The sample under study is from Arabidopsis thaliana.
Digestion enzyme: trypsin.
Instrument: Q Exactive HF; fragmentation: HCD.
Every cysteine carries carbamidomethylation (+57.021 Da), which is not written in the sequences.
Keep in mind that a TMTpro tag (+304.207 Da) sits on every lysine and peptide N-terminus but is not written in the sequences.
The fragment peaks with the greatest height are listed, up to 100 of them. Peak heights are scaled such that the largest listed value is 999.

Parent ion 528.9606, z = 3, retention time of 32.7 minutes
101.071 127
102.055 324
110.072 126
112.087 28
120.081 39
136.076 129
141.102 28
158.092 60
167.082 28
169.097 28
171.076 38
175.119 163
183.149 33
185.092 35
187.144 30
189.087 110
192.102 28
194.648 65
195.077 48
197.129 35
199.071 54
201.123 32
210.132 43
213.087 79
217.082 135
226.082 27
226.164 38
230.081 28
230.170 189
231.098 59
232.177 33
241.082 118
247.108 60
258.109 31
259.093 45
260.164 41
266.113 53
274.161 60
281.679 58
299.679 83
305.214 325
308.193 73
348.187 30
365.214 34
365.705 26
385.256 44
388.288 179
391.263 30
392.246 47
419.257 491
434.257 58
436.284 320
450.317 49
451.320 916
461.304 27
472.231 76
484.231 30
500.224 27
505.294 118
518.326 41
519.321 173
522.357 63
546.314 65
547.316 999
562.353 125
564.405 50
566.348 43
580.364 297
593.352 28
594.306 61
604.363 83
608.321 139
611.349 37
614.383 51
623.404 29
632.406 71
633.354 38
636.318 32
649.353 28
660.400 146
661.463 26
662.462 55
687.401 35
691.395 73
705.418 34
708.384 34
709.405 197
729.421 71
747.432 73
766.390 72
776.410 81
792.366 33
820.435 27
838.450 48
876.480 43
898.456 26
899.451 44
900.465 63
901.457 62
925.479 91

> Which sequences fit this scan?
#1 NQISEEEK (confidence 99%)

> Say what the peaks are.
b2 = 547.316; y1 = 451.320; b1 = 419.257; intact tag = 305.214; imm(E) = 102.055; y2 = 580.364; y3 = 709.405; a2 = 519.321; b3 = 660.400; internal-SE = 217.082; imm(Q) = 101.071; y2-H2O = 562.353; internal-EE-H2O = 241.082; internal-SE-CO = 189.087; y5 = 925.479; b4 = 747.432; y3-H2O = 691.395; a3 = 632.406; b4-H2O = 729.421; internal-EE-CO = 231.098; y2-H2O++ = 281.679; internal-SE-H2O = 199.071; y4 = 838.450; internal-EE = 259.093; b5 = 876.480; y1++ = 226.164; internal-IS = 201.123; a1 = 391.263; y4-H2O = 820.435

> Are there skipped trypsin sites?
The peptide contains none.

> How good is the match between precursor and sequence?
We calculate m/z 528.9623, so the error is -3.3 ppm.

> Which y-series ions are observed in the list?
y1, y2, y3, y4 and y5.

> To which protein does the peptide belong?
Tetratricopeptide repeat (TPR)-like superfamily protein (At1g78915, F4IBX5), residues 180 to 187; number of other genes with the same peptide: 5.